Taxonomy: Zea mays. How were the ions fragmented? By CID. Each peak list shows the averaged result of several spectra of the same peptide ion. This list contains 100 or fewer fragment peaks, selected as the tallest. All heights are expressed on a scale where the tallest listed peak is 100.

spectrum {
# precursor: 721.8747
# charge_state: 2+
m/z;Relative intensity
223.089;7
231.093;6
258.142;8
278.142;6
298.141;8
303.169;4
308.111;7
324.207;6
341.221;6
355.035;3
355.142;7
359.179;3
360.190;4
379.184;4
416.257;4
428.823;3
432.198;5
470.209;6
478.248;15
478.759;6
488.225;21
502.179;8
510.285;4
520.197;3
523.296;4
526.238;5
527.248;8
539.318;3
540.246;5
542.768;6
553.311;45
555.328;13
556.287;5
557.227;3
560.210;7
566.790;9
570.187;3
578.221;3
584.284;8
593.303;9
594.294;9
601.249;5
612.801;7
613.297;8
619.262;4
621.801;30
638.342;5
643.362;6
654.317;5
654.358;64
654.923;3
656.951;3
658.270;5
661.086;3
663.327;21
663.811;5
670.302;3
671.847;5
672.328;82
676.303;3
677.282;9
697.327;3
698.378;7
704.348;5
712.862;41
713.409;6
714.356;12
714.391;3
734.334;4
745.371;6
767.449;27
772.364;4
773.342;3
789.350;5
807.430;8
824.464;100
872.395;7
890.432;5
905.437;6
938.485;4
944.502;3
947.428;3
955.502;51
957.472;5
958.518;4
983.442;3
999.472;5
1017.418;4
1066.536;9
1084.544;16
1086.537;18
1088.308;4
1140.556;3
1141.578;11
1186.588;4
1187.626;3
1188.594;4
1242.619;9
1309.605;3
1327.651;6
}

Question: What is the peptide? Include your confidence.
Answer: {"VTGTEMGITHLQR": "99%"}

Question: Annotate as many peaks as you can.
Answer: int. TE = 231.093, b(3) = 258.142, y(2) = 303.169, b(4) = 359.179, y(3) = 416.257, b(5)-H2O = 470.209, y(8)^2 = 478.248, b(5) = 488.225, y(9)^2 = 542.768, y(4) = 553.311, y(10)-H2O^2 = 584.284, y(10)^2 = 593.303, b(6)-H2O = 601.249, y(11)-H2O^2 = 612.801, y(11)-NH3^2 = 613.297, b(6) = 619.262, y(11)^2 = 621.801, y(5) = 654.358, b(7)-H2O = 658.270, y(12)-H2O^2 = 663.327, y(12)-NH3^2 = 663.811, y(12)^2 = 672.328, b(7) = 676.303, prec-H2O^2 = 712.862, y(6) = 767.449, b(8) = 789.350, y(7)-NH3 = 807.430, y(7) = 824.464, b(9)-H2O = 872.395, b(9) = 890.432, y(8)-NH3 = 938.485, y(8) = 955.502, y(9)-H2O = 1066.536, y(9) = 1084.544, b(11) = 1140.556, y(11) = 1242.619

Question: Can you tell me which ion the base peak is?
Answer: You are looking at y(7) at m/z 824.464, which corresponds to the last 7 residues (GITHLQR), charge 1+.

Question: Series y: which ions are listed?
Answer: y2, y3, y4, y5, y6, y7, y8, y9, y10, y11 and y12.

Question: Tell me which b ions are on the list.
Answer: b3, b4, b5, b6, b7, b8, b9 and b11.

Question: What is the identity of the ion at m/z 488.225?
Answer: m/z 488.225 is b(5): the first 5 residues (VTGTE), charge 1+.